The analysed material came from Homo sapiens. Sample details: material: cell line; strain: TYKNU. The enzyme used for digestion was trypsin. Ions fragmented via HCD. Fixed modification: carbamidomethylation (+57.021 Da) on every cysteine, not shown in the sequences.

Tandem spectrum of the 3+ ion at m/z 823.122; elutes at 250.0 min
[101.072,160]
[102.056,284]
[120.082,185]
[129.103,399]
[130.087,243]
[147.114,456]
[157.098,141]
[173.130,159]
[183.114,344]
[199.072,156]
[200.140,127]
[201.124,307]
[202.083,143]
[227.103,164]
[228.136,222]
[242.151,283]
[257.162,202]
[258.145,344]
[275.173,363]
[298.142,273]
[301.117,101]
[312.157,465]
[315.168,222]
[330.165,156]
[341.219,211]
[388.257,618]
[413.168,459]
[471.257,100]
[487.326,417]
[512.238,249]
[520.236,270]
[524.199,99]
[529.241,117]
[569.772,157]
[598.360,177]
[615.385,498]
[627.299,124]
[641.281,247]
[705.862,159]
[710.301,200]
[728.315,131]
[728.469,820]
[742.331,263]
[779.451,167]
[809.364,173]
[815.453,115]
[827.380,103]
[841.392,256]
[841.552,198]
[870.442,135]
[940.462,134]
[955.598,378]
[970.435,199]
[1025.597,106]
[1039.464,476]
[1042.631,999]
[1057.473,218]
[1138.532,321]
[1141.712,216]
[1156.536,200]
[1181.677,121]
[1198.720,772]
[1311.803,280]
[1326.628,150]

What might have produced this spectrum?
- ISEPEADVESVLGVSNLLQVLQK	very strong, 99%

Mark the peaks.
ion	m/z
y1 +K	147.11
y2 +Q	275.17
y3 +L	388.26
y4 +V	487.33
y5 +Q	615.39
y6 +L	728.47
y7 +L	841.55
y8 +N	955.60
y9 +S	1042.63
y11 +GV	1198.72
y12 +L	1311.80
b2 +IS	201.12
b3 +E	330.17
b6 +PEA	627.30
b7 +D	742.33
b8 +V	841.39
b9 +E	970.44
b10 +S	1057.47
b11 +V	1156.54
y1-H2O	129.10
y1-NH3	130.09
y2-H2O	257.16
y2-NH3	258.15
y5-NH3	598.36
y9-NH3	1025.60
b2-H2O	183.11
b3-H2O	312.16
b10-H2O	1039.46
b11-H2O	1138.53
a2	173.13
internal GV	157.10
internal NL-CO	200.14
internal SN	202.08
internal EP	227.10
internal NL	228.14
internal LQ	242.15
internal PEA	298.14
internal SNL	315.17
internal NLL	341.22
internal PEAD	413.17
internal PEADV	512.24
internal PEADVE	641.28
imm Q	101.07
imm E	102.06

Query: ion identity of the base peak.
What appears at m/z 1042.631 is y9, namely the last 9 residues (SNLLQVLQK), charge 1+.

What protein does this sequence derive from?
E3 ubiquitin-protein ligase listerin (LTN1, O94822), residues 502 to 524.

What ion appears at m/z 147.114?
The peak at m/z 147.114 is the ion y1, which here means the last residue (K), charge 1+.

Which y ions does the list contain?
y1, y2, y3, y4, y5, y6, y7, y8, y9, y11 and y12.